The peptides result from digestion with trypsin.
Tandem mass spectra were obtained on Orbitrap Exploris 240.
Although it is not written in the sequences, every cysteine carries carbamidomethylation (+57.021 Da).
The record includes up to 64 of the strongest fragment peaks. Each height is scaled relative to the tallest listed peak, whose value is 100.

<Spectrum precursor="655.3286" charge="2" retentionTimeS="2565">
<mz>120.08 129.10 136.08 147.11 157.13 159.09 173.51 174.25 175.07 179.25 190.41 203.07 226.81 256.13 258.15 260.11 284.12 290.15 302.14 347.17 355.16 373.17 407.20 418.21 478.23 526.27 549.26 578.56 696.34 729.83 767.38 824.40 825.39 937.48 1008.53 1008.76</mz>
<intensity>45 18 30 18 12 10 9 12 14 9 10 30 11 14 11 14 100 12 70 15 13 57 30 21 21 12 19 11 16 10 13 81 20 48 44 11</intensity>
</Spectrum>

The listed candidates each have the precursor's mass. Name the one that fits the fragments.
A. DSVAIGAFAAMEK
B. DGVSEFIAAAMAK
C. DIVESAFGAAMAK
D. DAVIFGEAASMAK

A, sequence DSVAIGAFAAMEK. Matching the b and y ions to the spectrum gives 12 for A, 1 for B, 1 for C and 1 for D.

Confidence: 99%
Ions assigned: imm(F) = 120.08, y1-H2O = 129.10, y1 = 147.11, a2 = 175.07, b2 = 203.07, y2-H2O = 258.15, b3-H2O = 284.12, int. AFA = 290.15, b3 = 302.14, int. GAFA = 347.17, b4-H2O = 355.16, b4 = 373.17, y3 = 407.20, y4 = 478.23, y5 = 549.26, y6 = 696.34, y7 = 767.38, y8 = 824.40, y9 = 937.48, y10 = 1008.53